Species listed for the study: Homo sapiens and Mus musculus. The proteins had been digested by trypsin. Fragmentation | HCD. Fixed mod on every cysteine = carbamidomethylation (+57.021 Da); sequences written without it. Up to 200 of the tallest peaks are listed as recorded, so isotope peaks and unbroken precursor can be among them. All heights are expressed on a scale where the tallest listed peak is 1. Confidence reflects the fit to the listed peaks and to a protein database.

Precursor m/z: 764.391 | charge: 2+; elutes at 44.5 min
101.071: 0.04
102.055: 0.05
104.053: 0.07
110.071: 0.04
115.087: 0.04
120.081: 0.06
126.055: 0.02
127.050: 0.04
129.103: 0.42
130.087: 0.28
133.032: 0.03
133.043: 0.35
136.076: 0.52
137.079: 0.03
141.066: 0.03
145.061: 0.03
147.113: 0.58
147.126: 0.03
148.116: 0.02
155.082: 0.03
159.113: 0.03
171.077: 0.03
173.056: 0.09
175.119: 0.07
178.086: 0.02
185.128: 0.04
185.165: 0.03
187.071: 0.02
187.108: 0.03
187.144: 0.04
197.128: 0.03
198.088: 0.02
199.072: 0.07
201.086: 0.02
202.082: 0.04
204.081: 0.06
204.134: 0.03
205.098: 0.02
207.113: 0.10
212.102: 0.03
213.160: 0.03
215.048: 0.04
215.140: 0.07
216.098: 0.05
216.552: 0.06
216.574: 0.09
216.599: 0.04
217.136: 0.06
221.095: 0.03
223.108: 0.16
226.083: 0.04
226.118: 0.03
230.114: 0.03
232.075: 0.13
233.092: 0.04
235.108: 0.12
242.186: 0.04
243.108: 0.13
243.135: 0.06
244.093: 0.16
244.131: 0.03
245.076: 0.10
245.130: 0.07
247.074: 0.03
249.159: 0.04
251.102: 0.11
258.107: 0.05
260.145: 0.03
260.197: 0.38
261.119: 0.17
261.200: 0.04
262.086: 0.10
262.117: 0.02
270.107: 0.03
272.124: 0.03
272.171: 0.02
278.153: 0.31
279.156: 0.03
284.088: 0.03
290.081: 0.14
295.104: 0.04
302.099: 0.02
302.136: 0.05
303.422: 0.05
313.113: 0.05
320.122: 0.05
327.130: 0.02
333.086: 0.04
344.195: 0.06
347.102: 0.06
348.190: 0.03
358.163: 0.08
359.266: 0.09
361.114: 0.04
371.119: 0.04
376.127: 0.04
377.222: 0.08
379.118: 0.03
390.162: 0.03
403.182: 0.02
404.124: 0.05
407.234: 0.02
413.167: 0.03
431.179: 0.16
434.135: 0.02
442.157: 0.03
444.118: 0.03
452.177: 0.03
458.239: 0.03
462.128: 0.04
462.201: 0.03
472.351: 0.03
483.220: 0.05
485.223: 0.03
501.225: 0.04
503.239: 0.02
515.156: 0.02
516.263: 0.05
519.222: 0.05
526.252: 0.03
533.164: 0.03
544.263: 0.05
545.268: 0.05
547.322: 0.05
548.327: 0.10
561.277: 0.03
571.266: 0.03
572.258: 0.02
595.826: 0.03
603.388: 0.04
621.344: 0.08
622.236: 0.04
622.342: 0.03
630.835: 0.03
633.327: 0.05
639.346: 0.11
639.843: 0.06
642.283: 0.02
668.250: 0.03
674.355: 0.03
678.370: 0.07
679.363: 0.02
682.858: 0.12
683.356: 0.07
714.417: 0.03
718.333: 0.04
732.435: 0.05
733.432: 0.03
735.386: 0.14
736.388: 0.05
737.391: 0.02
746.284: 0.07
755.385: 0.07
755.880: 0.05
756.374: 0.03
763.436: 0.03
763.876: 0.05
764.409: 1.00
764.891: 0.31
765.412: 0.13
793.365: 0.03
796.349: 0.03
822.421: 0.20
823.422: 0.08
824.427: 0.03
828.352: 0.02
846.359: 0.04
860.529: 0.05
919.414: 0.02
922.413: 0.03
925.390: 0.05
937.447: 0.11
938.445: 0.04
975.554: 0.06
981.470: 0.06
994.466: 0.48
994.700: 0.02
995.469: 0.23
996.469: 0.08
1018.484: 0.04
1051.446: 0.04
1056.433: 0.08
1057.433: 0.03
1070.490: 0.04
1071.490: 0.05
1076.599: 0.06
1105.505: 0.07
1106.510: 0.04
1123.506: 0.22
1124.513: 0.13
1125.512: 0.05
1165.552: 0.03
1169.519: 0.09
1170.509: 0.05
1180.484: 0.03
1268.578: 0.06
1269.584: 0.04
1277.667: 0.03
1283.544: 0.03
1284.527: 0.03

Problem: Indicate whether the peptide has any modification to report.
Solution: No reportable modification.

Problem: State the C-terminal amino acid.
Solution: The residue is lysine (K).

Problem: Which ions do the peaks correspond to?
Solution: y1 +K (147.113), y2 +L (260.197), y3 +V (359.266), y4 +L (472.351), y5 +M (603.388), y6 +E (732.435), y7 +K (860.529), y8 +D (975.554), y9 +T (1076.599), y10++ +N (595.826), y11 +S (1277.667), y11++ (639.346), y12++ +S (682.858), b2 +YS (251.102), b4 +SN (452.177), b6 +TD (668.250), b7 +K (796.349), b8 +E (925.390), b9 +M (1056.433), b10 +L (1169.519), b11 +V (1268.578), y1-H2O (129.103), y1-NH3 (130.087), y2-H2O (242.186), y6-H2O (714.417), y11-NH3++ (630.835), b2-H2O (233.092), b3-H2O (320.122), b7-NH3++ (390.162), a2 (223.108), parent-H2O++ (755.385), imm. E (102.055), imm. M (104.053), imm. Y (136.076), imm. Y isotope (137.079), y1 isotope (148.116), y2 isotope (261.200), y11++ isotope (639.843), y12++ isotope (683.356), y6 isotope (733.432), parent-H2O++ isotope (755.880), b9 isotope (1057.433), b11 isotope (1269.584)

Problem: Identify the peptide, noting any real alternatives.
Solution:
1. YSSNTDKEMLVLK - 0.99

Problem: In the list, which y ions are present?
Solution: y1, y2, y3, y4, y5, y6, y7, y8, y9, y10, y11 and y12.

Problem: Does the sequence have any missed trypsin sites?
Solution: Count: 1. Location: after K7.

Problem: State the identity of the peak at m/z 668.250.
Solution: The ion observed at m/z 668.250 is b6. It represents the first 6 residues (YSSNTD), charge 1+.

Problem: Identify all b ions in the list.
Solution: b2, b4, b6, b7, b8, b9, b10 and b11.